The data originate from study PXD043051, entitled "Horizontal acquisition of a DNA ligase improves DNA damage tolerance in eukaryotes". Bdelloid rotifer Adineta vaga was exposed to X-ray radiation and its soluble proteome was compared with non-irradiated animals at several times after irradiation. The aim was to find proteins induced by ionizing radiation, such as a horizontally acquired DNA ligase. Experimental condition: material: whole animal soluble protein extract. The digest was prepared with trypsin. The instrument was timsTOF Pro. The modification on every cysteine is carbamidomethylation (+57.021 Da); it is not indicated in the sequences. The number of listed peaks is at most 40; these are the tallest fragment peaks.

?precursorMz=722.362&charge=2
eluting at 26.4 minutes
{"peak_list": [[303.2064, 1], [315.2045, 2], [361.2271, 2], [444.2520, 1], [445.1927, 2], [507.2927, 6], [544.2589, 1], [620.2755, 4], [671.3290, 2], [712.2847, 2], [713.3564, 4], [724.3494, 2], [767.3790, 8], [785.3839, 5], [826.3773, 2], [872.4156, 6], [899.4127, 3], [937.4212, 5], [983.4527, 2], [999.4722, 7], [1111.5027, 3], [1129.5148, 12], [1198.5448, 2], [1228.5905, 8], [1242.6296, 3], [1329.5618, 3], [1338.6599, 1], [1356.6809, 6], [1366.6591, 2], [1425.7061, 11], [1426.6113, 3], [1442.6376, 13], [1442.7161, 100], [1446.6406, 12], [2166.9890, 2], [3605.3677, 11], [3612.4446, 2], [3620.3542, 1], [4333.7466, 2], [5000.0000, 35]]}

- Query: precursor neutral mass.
  Taking the proton mass 1.00728 off the m/z and then multiplying by 2 gives 1442.709 Da.

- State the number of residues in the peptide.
  The peptide is 13 residues long.

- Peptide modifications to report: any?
  No, none to report.

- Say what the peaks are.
  303.2064 y3 +GVK, 507.2927 y5 +FG, 785.3839 y7 +YD, 872.4156 y8 +S, 1129.5148 y10 +EQ, 1228.5905 y11 +V, 1356.6809 y12 +K, 315.2045 b3 +SKV, 444.2520 b4 +E, 937.4212 b8, 1198.5448 b11 +FGG, 767.3790 y7-H2O, 983.4527 y9-NH3, 1111.5027 y10-H2O, 1338.6599 y12-H2O, 713.3564 parent-H2O++

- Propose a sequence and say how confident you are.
  SKVEQSYDFGGVK, firm